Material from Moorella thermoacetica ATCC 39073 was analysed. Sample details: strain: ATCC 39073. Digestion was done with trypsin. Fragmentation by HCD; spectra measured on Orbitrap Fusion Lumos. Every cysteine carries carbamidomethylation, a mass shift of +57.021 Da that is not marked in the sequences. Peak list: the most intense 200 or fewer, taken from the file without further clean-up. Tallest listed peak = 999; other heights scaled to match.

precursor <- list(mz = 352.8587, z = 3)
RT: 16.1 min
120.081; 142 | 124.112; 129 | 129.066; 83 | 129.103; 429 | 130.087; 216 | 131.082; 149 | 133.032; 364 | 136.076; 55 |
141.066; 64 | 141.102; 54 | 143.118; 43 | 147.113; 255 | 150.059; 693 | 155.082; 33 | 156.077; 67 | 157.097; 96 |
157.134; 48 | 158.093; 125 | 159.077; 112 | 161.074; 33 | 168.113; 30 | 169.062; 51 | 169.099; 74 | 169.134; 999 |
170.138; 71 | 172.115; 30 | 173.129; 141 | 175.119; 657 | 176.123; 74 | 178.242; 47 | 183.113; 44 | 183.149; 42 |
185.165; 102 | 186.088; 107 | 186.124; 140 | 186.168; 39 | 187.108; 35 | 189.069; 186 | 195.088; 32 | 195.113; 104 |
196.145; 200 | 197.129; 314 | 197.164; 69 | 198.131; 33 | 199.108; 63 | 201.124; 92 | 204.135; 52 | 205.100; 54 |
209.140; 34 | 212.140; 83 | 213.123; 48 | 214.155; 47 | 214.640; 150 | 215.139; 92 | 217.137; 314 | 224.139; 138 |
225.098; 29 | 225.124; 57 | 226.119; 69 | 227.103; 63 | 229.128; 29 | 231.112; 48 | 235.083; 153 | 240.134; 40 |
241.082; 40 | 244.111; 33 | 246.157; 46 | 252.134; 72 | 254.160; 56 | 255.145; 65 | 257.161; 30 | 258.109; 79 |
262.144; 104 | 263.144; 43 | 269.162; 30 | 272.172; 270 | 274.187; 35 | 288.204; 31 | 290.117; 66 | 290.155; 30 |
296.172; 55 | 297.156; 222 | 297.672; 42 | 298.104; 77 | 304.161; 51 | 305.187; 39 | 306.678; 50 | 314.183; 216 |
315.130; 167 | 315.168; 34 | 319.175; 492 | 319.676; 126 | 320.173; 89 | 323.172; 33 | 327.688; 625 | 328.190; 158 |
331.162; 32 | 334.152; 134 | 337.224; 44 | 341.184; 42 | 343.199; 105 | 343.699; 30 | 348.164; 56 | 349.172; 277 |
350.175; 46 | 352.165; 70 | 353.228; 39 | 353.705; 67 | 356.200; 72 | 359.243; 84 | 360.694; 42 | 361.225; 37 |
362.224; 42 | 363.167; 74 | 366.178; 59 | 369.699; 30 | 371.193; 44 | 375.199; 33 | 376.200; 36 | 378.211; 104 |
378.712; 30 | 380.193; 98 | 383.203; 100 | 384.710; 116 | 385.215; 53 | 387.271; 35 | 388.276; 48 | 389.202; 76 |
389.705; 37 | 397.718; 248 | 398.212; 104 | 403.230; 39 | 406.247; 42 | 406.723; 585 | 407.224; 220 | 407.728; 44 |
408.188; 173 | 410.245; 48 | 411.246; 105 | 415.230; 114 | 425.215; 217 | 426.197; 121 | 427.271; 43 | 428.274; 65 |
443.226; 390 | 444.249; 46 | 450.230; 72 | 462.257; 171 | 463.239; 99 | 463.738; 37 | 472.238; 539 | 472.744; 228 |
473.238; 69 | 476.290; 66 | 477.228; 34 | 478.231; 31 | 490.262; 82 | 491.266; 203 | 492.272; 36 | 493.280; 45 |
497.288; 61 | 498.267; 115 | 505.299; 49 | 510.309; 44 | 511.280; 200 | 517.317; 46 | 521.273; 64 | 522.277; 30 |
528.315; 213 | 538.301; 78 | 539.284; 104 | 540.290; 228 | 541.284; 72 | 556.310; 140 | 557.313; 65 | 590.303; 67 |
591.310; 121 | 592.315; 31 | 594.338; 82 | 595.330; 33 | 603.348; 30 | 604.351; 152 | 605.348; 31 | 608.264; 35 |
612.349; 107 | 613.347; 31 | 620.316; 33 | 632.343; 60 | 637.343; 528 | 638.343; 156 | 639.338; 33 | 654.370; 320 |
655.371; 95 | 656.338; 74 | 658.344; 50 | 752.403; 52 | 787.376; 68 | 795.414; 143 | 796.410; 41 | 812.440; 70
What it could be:
1. LMGTPERPR - very high, 99%
Mods: none | Theoretical neutral mass: 1055.5546 Da | Error: -0.3 ppm | Matched intensity: 33% | Backbone bonds with an ion: 7 of 8 | Order not shown by the fragments: P5-E6
Peak identities: y1 +R 175.119, y2 +P 272.172, y3 +R 428.274, y3++ 214.640, y5 +PE 654.370, y5++ 327.688, y6++ +T 378.211, y7 +G 812.440, y7++ 406.723, y8++ +M 472.238, y1-NH3 158.093, y2-H2O 254.160, y2-NH3 255.145, y3-NH3 411.246, y4-NH3 540.290, y5-NH3 637.343, y5-NH3++ 319.175, y6-NH3++ 369.699, y7-NH3 795.414, y7-H2O++ 397.718, y7-NH3++ 398.212, y8-H2O++ 463.239, a2 217.137, int. MGT 290.117, int. PER 383.203, y1 iso1 176.123, y3++ iso1 215.139, y5-NH3++ iso1 319.676, y5++ iso1 328.190, y6++ iso1 378.712, y7++ iso1 407.224, y7++ iso2 407.728, y8-H2O++ iso1 463.738, y8++ iso1 472.744, y5-NH3 iso1 638.343, y5 iso1 655.371, y7-NH3 iso1 796.410